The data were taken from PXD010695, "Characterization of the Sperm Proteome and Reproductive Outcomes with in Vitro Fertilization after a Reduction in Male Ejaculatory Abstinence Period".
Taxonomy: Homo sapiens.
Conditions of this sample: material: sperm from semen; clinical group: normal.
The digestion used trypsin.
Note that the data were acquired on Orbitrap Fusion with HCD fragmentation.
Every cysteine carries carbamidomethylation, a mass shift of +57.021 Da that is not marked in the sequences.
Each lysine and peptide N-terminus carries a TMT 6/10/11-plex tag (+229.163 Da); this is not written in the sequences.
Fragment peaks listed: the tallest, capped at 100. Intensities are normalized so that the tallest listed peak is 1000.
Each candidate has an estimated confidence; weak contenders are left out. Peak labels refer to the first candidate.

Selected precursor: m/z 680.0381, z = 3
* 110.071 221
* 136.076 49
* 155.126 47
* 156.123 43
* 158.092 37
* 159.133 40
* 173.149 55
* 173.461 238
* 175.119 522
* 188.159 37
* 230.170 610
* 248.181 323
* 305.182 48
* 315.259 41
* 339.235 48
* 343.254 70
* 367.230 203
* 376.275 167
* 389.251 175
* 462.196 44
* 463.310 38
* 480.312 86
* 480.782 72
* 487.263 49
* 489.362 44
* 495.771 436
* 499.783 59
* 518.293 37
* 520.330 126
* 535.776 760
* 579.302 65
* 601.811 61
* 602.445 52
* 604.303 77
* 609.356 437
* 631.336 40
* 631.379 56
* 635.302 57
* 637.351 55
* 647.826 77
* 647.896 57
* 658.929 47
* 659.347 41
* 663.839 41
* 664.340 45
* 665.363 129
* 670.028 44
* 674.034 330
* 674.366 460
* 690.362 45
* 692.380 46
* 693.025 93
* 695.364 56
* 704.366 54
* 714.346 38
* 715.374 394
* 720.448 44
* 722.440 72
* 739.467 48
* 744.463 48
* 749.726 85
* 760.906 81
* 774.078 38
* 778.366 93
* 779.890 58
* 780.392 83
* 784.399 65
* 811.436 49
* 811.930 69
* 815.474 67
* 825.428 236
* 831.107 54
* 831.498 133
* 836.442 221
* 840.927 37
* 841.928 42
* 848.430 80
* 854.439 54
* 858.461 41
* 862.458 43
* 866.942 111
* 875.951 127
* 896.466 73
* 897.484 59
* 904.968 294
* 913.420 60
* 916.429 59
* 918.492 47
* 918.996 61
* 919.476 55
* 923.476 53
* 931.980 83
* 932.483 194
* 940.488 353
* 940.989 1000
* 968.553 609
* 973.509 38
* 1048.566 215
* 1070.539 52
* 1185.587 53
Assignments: 175.12 is y1+ +R, 389.25 is y3+ +TL, 518.29 is y4+ +E, 631.38 is y5+ +I, 744.46 is y6+ +I, 831.50 is y7+ +S, 968.55 is y8+ +H, 601.81 is y10++ +PD[Cation:Na], 715.37 is y12++ +IN, 779.89 is y13++ +E, 836.44 is y14++ +L, 367.23 is b1+ +H, 480.31 is b2+ +L, 609.36 is b3+ +E, 305.18 is b3++, 722.44 is b4+ +I, 1070.54 is b7+ +NPD[Cation:Na], 535.78 is b7++, 604.30 is b8++ +H, 647.83 is b9++ +S, 704.37 is b10++ +I, 760.91 is b11++ +I, 825.43 is b12++ +E, 875.95 is b13++ +T, 158.09 is y1-NH3+, 1185.59 is y10-NH3+, 695.36 is b10-H2O++, 866.94 is b13-H2O++, 339.24 is a1+, 674.03 is prec-H2O+++, 674.37 is prec-NH3+++, 462.20 is internal-INPD[Cation:Na], 110.07 is H immonium, 230.17 is intact tag, 780.39 is y13++ 13C
Sequences that fit:
  HLEINPDHSIIETLR with a sodium ion in place of a proton (+21.982 Da) (unlocalised): 90%
From protein: Heat shock protein HSP 90-alpha (HSP90AA1, P07900)
Location: 633-647
Observed mass: 2037.092 Da